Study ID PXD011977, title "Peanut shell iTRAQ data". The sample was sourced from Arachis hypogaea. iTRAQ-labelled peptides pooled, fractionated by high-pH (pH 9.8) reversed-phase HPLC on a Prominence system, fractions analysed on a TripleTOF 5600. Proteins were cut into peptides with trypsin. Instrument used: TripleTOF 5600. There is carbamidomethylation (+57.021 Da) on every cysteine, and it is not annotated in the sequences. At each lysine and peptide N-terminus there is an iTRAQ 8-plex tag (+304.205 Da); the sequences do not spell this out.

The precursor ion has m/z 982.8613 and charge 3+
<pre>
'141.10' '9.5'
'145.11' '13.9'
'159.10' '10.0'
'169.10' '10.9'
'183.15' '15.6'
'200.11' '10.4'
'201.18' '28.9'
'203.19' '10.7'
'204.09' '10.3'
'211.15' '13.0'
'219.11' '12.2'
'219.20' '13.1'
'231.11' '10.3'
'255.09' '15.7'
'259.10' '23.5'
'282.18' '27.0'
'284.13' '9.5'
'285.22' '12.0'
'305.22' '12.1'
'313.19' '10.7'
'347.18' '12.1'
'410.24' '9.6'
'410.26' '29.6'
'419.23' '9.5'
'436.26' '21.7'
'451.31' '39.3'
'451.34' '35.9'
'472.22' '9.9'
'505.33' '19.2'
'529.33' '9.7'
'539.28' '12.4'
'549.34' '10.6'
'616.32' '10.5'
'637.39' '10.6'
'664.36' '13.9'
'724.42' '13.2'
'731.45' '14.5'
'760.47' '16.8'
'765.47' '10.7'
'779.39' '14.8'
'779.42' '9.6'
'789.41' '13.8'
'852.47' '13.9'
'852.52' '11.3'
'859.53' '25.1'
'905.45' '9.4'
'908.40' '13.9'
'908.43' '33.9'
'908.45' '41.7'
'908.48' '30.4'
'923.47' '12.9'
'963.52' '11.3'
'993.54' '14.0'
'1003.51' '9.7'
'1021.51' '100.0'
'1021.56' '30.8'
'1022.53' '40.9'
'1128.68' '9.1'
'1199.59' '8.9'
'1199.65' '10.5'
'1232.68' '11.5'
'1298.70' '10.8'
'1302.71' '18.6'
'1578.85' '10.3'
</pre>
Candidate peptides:
#1 MLDDEIPLAQFAVAFEGASWK - very strong
Modified residues: only the fixed ones
Elemental formula: C122[13C]14H208N30[15N]2O38S
Calculated mass: 2945.5458 Da
Precursor mass error: +5.5 ppm
Cleavages seen: 13 of 20
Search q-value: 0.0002
Precursor neutral mass: 2945.562 Da
Order not shown by the fragments: P7-A9, Q10-A12, A14-E16, G17-A18
Fragment matches:
ion	m/z
b6	1021.51
y1	451.31
b5	908.43
PLA internal	282.18
b1	436.26
b9	1302.71
b4	779.39
b3	664.36
y5	852.47
y3	724.42
y15^2	963.52
y9	1298.70
y2	637.39
b2	549.34
y8	1199.65
b6-H2O	1003.51
PLAQ internal	410.24
y19^2	1199.59